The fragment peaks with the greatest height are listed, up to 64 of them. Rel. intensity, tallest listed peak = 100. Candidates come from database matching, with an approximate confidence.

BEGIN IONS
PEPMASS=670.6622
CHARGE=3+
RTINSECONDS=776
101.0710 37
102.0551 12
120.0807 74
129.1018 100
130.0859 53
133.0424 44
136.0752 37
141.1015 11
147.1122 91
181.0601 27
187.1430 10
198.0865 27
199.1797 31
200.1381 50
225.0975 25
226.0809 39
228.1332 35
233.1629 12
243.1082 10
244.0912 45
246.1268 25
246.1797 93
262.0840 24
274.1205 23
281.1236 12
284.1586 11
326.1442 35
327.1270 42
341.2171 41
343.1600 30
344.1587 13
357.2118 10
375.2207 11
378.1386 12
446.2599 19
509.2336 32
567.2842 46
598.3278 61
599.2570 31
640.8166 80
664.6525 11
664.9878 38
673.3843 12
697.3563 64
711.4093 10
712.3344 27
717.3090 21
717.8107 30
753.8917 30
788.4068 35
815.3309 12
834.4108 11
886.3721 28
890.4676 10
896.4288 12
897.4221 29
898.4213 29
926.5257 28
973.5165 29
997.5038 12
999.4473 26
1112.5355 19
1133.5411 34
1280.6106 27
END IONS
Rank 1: QNTC(cam)IIFC(cam)K(cam)DNIAEVK
ID confidence: 0.80
Competing matches: QNTC(cam)IIFC(cam)KD(cam)NIAEVK (prob. 0.10)
Too few site-determining ions to place the modification firmly.
Source protein: Large ribosomal subunit protein uL10 (rplp0, P22685)
Taxon: Dictyostelium discoideum
Measured neutral mass: 2008.965 Da
Matched peaks for the first candidate: a1 (101.0710), imm. E (102.0551), imm. F (120.0807), y1-H2O (129.1018), y1-NH3 (130.0859), imm. C(cam) (133.0424), y1 (147.1122), internal-NI-CO (200.1381), b2-H2O (225.0975), b2-NH3 (226.0809), internal-NI (228.1332), b2 (243.1082), internal-C(cam)I-CO (246.1268), y2 (246.1797), internal-TC(cam) (262.0840), internal-C(cam)I (274.1205), b3-H2O (326.1442), b3-NH3 (327.1270), internal-DNI (343.1600), b3 (344.1587), y3-H2O (357.2118), y3 (375.2207), y4 (446.2599), y9²⁺ (567.2842), b5-H2O (599.2570), y10²⁺ (640.8166), p-H2O³⁺ (664.6525), p-NH3³⁺ (664.9878), y6 (673.3843), y11²⁺ (697.3563), b6-H2O (712.3344), b11-H2O²⁺ (717.3090), b11-NH3²⁺ (717.8107), y12²⁺ (753.8917), y7 (788.4068), y8 (973.5165), y9 (1133.5411), y10 (1280.6106)

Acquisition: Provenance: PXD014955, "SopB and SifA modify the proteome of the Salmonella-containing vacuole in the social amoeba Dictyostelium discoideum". Species in the dataset: Dictyostelium discoideum and Salmonella enterica subsp. enterica serovar Typhimurium str. 14028S. Protease for the digest: trypsin. Fragmentation by HCD; spectra measured on Q Exactive.